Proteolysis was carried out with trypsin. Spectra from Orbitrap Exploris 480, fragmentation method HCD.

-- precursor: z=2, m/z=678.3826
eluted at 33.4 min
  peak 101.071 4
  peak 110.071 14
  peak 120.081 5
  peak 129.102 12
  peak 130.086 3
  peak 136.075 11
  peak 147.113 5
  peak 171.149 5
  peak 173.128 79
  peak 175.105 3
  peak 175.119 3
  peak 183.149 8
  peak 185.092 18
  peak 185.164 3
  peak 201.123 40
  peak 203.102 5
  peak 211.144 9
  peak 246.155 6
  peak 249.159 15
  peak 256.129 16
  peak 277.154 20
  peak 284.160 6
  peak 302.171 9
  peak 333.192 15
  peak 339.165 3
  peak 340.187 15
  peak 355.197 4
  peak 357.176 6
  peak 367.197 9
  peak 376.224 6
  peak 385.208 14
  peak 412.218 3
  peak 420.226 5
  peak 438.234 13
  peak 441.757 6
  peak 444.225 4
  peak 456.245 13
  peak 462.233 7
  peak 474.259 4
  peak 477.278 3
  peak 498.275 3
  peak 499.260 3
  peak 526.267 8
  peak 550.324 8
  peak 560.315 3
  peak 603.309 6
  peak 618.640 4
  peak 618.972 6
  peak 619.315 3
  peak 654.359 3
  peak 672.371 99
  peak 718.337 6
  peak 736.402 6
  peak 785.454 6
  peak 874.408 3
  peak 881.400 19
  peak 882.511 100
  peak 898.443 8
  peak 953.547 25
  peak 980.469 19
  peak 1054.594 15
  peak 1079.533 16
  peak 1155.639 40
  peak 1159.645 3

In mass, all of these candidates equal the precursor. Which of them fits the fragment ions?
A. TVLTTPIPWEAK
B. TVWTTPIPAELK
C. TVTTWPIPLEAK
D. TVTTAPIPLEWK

Answer: D

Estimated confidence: secure, 99%
Ions assigned: y(1) (147.113); y(2) (333.192); y(3) (462.233); y(5) (672.371); y(6) (785.454); y(7) (882.511); y(7)++ (441.757); y(8) (953.547); y(8)++ (477.278); y(9) (1054.594); y(10) (1155.639); b(2) (201.123); b(3) (302.171); b(5) (474.259); y(1)-H2O (129.102); y(1)-NH3 (130.086); y(3)-H2O (444.225); y(5)-H2O (654.359); b(3)-H2O (284.160); b(4)-H2O (385.208); b(5)-H2O (456.245); a(2) (173.128); int PI-CO (183.149); int TT-H2O (185.092); int TT (203.102); int PI (211.144); int PLE (340.187); int PLEW (526.267); int PIPLE (550.324); int PIPLEW (736.402)